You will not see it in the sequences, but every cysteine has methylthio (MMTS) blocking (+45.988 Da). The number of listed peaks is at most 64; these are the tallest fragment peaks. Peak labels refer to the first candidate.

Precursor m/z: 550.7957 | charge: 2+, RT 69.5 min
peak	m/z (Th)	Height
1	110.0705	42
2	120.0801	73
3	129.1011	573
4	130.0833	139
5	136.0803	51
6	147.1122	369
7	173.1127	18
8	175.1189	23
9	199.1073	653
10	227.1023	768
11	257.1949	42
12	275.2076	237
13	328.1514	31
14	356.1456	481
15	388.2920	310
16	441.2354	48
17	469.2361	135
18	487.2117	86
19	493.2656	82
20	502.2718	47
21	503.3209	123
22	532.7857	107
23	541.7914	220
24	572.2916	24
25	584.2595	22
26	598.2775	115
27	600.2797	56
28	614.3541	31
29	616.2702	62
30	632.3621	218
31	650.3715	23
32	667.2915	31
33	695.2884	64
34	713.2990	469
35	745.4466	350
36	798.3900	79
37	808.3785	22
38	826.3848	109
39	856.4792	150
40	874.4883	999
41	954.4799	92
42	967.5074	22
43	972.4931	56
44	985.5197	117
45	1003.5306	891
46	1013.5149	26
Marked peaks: [(147.1122, "y1 +K"), (275.2076, "y2 +K"), (388.2920, "y3 +L"), (503.3209, "y4 +D"), (632.3621, "y5 +E"), (745.4466, "y6 +L"), (874.4883, "y7 +E"), (1003.5306, "y8 +E"), (502.2718, "y8++"), (227.1023, "b2 +PE"), (356.1456, "b3 +E"), (598.2775, "b5 +LE"), (713.2990, "b6 +D"), (826.3848, "b7 +L"), (954.4799, "b8 +K"), (129.1011, "y1-H2O"), (614.3541, "y5-H2O"), (856.4792, "y7-H2O"), (985.5197, "y8-H2O"), (493.2656, "y8-H2O++"), (695.2884, "b6-H2O"), (808.3785, "b7-H2O"), (199.1073, "a2"), (328.1514, "a3"), (798.3900, "a7"), (541.7914, "parent-H2O++")]
Leading candidate: PEELEDLKK
ID confidence: 99%
Elemental formula: C48H81N11O18
Precursor error: +0.7 ppm
Matched intensity: 87%
Backbone bonds with an ion: 8 of 8
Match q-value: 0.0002
Source protein: F-BAR domain-containing protein (HPBE_LOCUS9834, A0A3P7ZEG5)
Residues: 487-495
Taxon: Heligmosomoides polygyrus
Observed mass: 1099.577 Da
Residues the ladder does not order: none

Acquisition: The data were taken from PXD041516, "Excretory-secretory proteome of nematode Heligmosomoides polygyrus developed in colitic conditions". Origin (species): Heligmosomoides polygyrus bakeri. Conditions of this sample: material: excretory-secretory products; time: L4 stage (6 days post infection). Enzyme: trypsin. Note that the instrument was LTQ Orbitrap Elite.